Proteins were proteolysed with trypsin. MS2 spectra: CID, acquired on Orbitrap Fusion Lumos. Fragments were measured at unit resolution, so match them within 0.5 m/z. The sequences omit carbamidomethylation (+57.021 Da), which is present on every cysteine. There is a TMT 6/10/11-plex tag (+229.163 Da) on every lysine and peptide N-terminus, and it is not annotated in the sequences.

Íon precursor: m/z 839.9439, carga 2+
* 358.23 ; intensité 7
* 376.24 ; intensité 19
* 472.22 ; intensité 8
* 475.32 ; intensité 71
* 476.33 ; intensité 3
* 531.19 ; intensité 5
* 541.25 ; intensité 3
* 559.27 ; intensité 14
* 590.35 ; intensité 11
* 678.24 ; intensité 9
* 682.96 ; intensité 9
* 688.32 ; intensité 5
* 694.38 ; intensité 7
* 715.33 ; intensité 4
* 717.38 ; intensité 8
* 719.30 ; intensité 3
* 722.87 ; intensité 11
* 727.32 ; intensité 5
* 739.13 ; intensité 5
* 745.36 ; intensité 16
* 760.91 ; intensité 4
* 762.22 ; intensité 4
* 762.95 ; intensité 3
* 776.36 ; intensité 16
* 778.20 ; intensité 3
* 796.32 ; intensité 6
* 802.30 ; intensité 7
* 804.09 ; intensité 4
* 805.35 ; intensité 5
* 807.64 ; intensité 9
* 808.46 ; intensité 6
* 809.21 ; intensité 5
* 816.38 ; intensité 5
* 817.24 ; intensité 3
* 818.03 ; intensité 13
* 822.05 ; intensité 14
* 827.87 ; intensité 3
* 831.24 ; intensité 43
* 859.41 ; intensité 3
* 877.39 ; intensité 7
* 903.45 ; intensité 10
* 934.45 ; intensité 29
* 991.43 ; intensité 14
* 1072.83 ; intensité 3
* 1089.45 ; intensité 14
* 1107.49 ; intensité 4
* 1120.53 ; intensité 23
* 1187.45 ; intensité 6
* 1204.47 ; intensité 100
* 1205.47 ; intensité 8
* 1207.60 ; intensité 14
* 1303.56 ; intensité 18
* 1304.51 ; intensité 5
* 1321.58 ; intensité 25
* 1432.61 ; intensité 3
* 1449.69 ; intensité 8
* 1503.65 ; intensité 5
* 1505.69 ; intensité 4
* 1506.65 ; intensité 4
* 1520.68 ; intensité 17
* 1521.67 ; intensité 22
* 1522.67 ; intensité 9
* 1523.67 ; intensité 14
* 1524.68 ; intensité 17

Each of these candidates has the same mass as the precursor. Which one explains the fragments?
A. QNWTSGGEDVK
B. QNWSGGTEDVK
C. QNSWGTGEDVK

C = QNSWGTGEDVK. Matched b and y ions by option: 13 for A, 16 for B and 19 for C.

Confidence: 99%
Peak annotations:
376.24 y1
475.32 y2
590.35 y3
719.30 y4
776.36 y5
877.39 y6
934.45 y7
1120.53 y8
1207.60 y9
1321.58 y10
472.22 b2
559.27 b3
745.36 b4
802.30 b5
903.45 b6
1089.45 b8
1204.47 b9
1303.56 b10
859.41 y6-H2O
541.25 b3-H2O
727.32 b4-H2O
1187.45 b9-NH3
531.19 a3
717.38 a4
831.24 p-H2O^2+
476.33 y2 isotope
1205.47 b9 isotope